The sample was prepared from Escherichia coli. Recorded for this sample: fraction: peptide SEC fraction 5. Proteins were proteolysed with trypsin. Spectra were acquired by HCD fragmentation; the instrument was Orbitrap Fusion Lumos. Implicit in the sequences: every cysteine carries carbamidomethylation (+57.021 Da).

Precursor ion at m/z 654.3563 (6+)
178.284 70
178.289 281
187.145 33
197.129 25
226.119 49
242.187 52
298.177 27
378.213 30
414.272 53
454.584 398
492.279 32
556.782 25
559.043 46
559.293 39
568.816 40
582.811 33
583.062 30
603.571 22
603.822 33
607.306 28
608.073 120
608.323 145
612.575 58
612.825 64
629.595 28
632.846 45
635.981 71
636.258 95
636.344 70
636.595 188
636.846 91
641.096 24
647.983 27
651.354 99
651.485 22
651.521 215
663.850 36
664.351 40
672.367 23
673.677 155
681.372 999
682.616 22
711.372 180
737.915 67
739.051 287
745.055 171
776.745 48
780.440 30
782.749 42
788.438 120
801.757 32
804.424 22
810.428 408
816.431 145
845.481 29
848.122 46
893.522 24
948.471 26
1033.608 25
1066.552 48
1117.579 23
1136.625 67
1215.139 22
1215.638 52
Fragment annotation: int. VP at 197.13, int. PQ at 226.12, b6++ at 378.21, y4+ at 414.27, y12+++ at 454.58, y13+++ at 492.28, b9++ at 556.78, y10++ at 568.82, b10++ at 607.31, y11++ at 632.85, b16+++ at 635.98, parent-H2O^6 at 651.35, parent-NH3^6 at 651.52, b11++ at 663.85, b11++ iso1 at 664.35, y12-H2O++ at 672.37, b17+++ at 673.68, y12++ at 681.37, b18+++ at 711.37, y13++ at 737.92, b19+++ at 745.06, y7+ at 780.44, b20+++ at 782.75, y14++ at 788.44, b21+++ at 816.43, y8+ at 893.52, b18++ at 1066.55, y10+ at 1136.63, b21-H2O++ at 1215.14, b21-NH3++ at 1215.64
Rank 1: RRDDLVPEMTLQANHELLTLTLPQGWLTQHPLGK 0.90
Elemental formula: C174H282N50O51S
Theoretical neutral mass: 3920.0731 Da
Error: +5.4 ppm
Intensity explained: 57%
Bond coverage: 16 of 33
Protein: Guanosine-5'-triphosphate,3'-diphosphate pyrophosphatase (gppA, Q8XAT5)
Residues the ladder does not order: R1-V6, P7-M9, Q12-E16, G25-W26, T28-H30, P31-K34